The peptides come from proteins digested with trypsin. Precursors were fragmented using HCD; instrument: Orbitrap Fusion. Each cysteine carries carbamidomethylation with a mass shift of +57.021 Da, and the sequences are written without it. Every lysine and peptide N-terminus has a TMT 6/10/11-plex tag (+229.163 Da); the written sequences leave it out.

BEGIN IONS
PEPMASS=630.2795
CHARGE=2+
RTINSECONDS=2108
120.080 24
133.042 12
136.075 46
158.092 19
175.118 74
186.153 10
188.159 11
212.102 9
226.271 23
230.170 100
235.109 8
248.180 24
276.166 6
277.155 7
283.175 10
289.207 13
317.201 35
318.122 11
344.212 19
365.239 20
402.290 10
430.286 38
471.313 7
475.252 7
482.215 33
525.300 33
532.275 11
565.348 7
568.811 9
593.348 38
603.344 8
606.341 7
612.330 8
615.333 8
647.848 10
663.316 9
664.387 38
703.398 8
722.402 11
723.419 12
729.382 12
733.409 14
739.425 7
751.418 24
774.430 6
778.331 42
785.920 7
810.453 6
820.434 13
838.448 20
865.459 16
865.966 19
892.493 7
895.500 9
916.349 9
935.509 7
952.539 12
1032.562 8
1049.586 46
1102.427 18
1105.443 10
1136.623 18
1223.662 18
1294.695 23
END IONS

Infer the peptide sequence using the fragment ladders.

The neutral mass of the precursor (m/z 630.2795, 2+) is 1258.544 Da.

y ions: C-terminus first, starting mass water plus a proton (19.018):
y1 175.118: +156.100 = R
y3 482.215: +307.097 = possibly C(+57.02) + F (order not shown)
y? 916.349: +434.134 = an unassigned stretch
What is left from the last y ion to MH+: 343.20 = N with the terminal +229.16

b series, read from the N-terminus, beginning at a proton (1.007):
b1 344.212: +343.205 = N with the terminal +229.16
b2 475.252: +131.040 = M
b3 532.275: +57.023 = G
b4 663.316: +131.041 = M
b5 778.331: +115.015 = D
Last b -> MH+ - H2O (whole peptide): 463.21 = an unassigned stretch

What the steps support is NMGMD<gap 307.097>R; they leave the rest open.

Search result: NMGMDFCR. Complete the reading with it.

307.097 = FC(+57.02) (calculated 307.099)
Peptide mass: 1258.546 Da (calculated).

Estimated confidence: 99%
Ions assigned: 230.170 [whole tag], 175.118 [y(1)], 778.331 [b(5)], 482.215 [y(3)], 120.080 [F immonium], 158.092 [y(1)-17], 344.212 [b(1)], 133.042 [C(cam) immonium], 318.122 [y(2)-17], 532.275 [b(3)], 916.349 [y(7)], 663.316 [b(4)], 475.252 [b(2)]